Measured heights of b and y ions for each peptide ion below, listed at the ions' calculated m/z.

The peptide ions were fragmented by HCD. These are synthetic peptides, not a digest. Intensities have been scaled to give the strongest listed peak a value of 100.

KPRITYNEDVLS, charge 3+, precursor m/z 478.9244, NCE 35
<peaks>
106.0499 30 "y1"
219.1339 9 "y2"
226.1550 1 "b2"
380.2292 1 "b6 2+"
382.2561 1 "b3"
437.2507 8 "b7 2+"
495.3402 1 "b4"
501.7720 12 "b8 2+"
559.2855 100 "b9 2+"
596.3879 2 "b5"
608.8196 17 "b10 2+"
665.3617 1 "b11 2+"
759.4512 3 "b6"
873.4941 2 "b7"
1002.5367 1 "b8"
1117.5636 15 "b9"
1216.6321 2 "b10"
</peaks>

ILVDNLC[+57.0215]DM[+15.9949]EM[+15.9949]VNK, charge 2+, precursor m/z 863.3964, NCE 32
<peaks>
147.1128 7 "y1"
227.1754 100 "b2"
261.1557 24 "y2"
326.2438 6 "b3"
360.2242 10 "y3"
441.2708 7 "b4"
507.2596 11 "y4"
529.7012 2 "y8 2+"
555.3137 8 "b5"
586.2432 3 "y9 2+"
636.3021 6 "y5"
643.2647 1 "y10 2+"
668.3978 5 "b6"
750.3124 1 "y12 2+"
783.3375 9 "y6"
806.8544 1 "y13 2+"
828.4284 1 "b7"
898.3645 13 "y7"
943.4553 1 "b8"
1058.3951 29 "y8"
1171.4792 7 "y9"
1219.5333 1 "b10"
1285.5221 7 "y10"
1366.5687 1 "b11"
1400.5491 13 "y11"
1499.6174 7 "y12"
1612.7015 1 "y13"
</peaks>

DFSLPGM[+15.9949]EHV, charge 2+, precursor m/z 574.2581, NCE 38
<peaks>
118.0863 14 "y1"
255.1452 82 "y2"
263.1026 100 "b2"
343.1523 33 "y6 2+"
350.1347 34 "b3"
384.1878 18 "y3"
588.2446 19 "y5"
685.2974 90 "y6"
</peaks>

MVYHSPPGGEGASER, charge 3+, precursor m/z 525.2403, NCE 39
<peaks>
175.1190 42 "y1"
231.1162 11 "b2"
304.1616 9 "y2"
309.6389 1 "b5 2+"
391.1936 43 "y3"
430.1989 13 "y9 2+"
462.2307 19 "y4"
478.7253 14 "y10 2+"
519.2521 100 "y5"
531.2384 9 "b4"
618.2704 23 "b5"
648.2947 13 "y6"
705.3162 22 "y7"
715.3232 7 "b6"
762.3376 57 "y8"
859.3904 37 "y9"
926.4189 2 "b9"
956.4432 27 "y10"
1043.4752 14 "y11"
</peaks>

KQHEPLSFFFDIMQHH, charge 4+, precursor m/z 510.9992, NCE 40
<peaks>
156.0768 100 "y1"
197.6135 1 "b3 2+"
257.1608 3 "b2"
262.1348 4 "b4 2+"
276.6210 7 "y4 2+"
293.1357 35 "y2"
310.6612 10 "b5 2+"
333.1630 4 "y5 2+"
367.2032 8 "b6 2+"
390.6765 2 "y6 2+"
394.2197 16 "b3"
410.7192 15 "b7 2+"
421.1942 12 "y3"
464.2107 3 "y7 2+"
484.2534 34 "b8 2+"
523.2623 25 "b4"
537.7449 2 "y8 2+"
552.2347 45 "y4"
557.7877 18 "b9 2+"
620.3151 5 "b5"
631.3218 3 "b10 2+"
665.3188 15 "y5"
688.8353 4 "b11 2+"
733.3992 7 "b6"
780.3458 16 "y6"
820.4312 11 "b7"
927.4141 9 "y7"
967.4996 17 "b8"
1074.4825 4 "y8"
1114.5680 4 "b9"
</peaks>

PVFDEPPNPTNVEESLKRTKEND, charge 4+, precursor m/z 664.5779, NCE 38
<peaks>
134.0448 12 "y1"
197.1284 55 "b2"
248.0877 7 "y2"
344.1969 15 "b3"
377.1303 3 "y3"
459.2238 68 "b4"
505.2253 5 "y4"
545.7962 8 "y9 2+"
587.2989 10 "y15 3+"
588.2664 100 "b5"
606.2729 5 "y5"
610.3175 10 "y10 2+"
674.8388 20 "y11 2+"
684.0129 6 "b18 3+"
685.3192 43 "b6"
690.0150 3 "y18 3+"
724.3730 16 "y12 2+"
762.3741 19 "y6"
781.3945 29 "y13 2+"
831.9183 23 "y14 2+"
880.4447 49 "y15 2+"
890.4690 16 "y7"
896.4149 13 "b8"
937.4661 5 "y16 2+"
985.9926 4 "y17 2+"
1003.5531 9 "y8"
1025.5156 4 "b18 2+"
1034.5189 3 "y18 2+"
1090.5851 19 "y9"
1219.6277 14 "y10"
1348.6703 20 "y11"
1447.7388 6 "y12"
1561.7816 3 "y13"
</peaks>